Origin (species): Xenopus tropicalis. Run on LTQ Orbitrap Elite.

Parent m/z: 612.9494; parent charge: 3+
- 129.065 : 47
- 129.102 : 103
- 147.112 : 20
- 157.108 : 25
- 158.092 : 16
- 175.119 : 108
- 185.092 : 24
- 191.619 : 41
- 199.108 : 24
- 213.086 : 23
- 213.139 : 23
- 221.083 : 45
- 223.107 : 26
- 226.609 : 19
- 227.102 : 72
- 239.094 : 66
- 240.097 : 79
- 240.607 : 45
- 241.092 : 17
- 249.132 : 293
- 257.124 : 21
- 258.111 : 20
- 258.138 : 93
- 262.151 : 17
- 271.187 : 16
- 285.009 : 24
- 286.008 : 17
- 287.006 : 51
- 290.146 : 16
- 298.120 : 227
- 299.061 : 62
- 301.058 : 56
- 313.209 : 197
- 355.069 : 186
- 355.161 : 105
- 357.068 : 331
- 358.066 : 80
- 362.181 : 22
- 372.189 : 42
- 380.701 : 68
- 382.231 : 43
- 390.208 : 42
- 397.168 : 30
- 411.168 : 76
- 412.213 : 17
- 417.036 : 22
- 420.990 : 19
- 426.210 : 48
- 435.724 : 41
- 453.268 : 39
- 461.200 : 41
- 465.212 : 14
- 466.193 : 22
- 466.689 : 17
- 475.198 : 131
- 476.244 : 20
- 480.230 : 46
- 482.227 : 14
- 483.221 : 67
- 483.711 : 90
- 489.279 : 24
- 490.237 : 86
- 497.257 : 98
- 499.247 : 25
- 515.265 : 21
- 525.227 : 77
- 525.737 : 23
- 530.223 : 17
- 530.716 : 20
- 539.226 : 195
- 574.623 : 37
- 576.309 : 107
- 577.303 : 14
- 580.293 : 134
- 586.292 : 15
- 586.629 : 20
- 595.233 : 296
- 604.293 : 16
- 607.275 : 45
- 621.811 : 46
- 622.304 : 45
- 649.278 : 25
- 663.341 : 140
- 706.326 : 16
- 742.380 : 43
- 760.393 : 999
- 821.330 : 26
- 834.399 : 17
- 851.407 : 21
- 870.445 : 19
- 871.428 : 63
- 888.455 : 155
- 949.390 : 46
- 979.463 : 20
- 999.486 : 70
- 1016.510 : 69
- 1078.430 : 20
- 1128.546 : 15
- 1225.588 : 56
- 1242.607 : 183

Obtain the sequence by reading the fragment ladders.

The neutral mass of the precursor (m/z 612.9494, 3+) is 1835.826 Da.

Here is the y series, read from the C-terminus and starting from water plus a proton (19.018):
y1 175.119: +156.101 = R
y2 262.151: +87.032 = S
y3 390.208: +128.057 = Q
y4 489.279: +99.071 = V
y5 576.309: +87.030 = S
y6 663.341: +87.032 = S
y7 760.393: +97.052 = P
y8 888.455: +128.062 = Q
y9 1016.510: +128.055 = Q
y11 1242.607: +226.097 = a gap that may be E + P (this step gives no order)
Intact peptide (MH+) less the final y ion: 594.23 = an unassigned stretch

Series: b; read from: N-terminus; start: a proton (1.007):
b2 313.209: +312.202 = possibly R + R
b 595.233: +282.024 = an unassigned stretch
b 821.330: +226.097 = a gap that may be E + P (this step gives no order)
b 949.390: +128.060 = Q

Reading, N- to C-terminus: [312.202 Da][282.024 Da][226.097 Da]QQPSSVQSR (unresolved stretches are given as masses).

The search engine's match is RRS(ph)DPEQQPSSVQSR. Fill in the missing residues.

312.202 Da is RR, whose residues add up to 312.202.
282.024 Da is S(ph)D, whose residues add up to 282.025.
226.097 Da is PE, whose residues add up to 226.095.
Whole peptide: calculated 1835.828 Da, measured 1835.826.

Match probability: 99%
Fragment assignments:
y1	175.119
y2	262.151
y3	390.208
y4	489.279
y5	576.309
y6	663.341
y7	760.393
y7++	380.701
y8	888.455
y9	1016.510
y11	1242.607
y11++	621.811
b2	313.209
b2++	157.108
b3++	240.607
b4	595.233
b4++	298.120
b6	821.330
b6++	411.168
b7	949.390
b7++	475.198
b8++	539.226
y1-NH3	158.092
y7-H2O	742.380
y8-H2O	870.445
y8-NH3	871.428
y8-H2O++	435.724
y9-NH3	999.486
y11-NH3	1225.588
b3-H3PO4	382.231
b3-H3PO4++	191.619
b4-H3PO4	497.257
b4-H3PO4++	249.132
b6-H3PO4++	362.181
b7-H3PO4	851.407
b7-H3PO4++	426.210
b7-H2O++	466.193
b7-NH3++	466.689
b8-H3PO4	979.463
b8-H3PO4++	490.237
b8-H2O++	530.223
b8-NH3++	530.716
precursor-H3PO4+++	580.293
precursor-NH3+++	607.275
internal PS	185.092
internal PE-CO	199.108
internal DP	213.086
internal PE	227.102
internal EQ-H2O	240.097
internal QQ	257.124
internal EQ	258.111
internal PEQ	355.161
internal PEQQ	483.221
internal PSSVQ	499.247
y5 13C	577.303
y11++ 13C	622.304